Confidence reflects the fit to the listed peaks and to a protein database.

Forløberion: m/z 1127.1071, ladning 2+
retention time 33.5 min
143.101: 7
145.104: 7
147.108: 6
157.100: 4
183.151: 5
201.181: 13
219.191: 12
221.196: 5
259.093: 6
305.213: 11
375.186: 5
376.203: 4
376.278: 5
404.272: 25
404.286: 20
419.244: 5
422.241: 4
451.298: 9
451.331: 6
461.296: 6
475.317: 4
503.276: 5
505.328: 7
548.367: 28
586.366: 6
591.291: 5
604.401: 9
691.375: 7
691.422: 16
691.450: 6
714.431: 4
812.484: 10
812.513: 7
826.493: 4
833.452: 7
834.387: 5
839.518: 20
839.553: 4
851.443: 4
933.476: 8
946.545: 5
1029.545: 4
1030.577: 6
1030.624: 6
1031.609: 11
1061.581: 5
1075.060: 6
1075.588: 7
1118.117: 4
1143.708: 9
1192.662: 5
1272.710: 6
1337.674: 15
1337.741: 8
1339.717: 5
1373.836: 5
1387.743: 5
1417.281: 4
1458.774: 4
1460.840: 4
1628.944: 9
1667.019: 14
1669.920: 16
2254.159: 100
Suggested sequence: [iTRAQ8plex]-VATDAALDYTDVPISQIR via the M+1 peak 0.60
Fragment ions:
305.213	intact tag
404.286	b1
475.317	b2
548.367	a3
812.513	y7
833.452	b6
946.545	b7
1061.581	b8

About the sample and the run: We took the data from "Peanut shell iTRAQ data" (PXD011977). The biological source of the sample is Arachis hypogaea. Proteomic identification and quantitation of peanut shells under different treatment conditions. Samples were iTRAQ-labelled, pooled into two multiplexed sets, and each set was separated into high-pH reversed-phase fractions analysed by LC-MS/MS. Proteolytic enzyme: trypsin. Measured on TripleTOF 5600.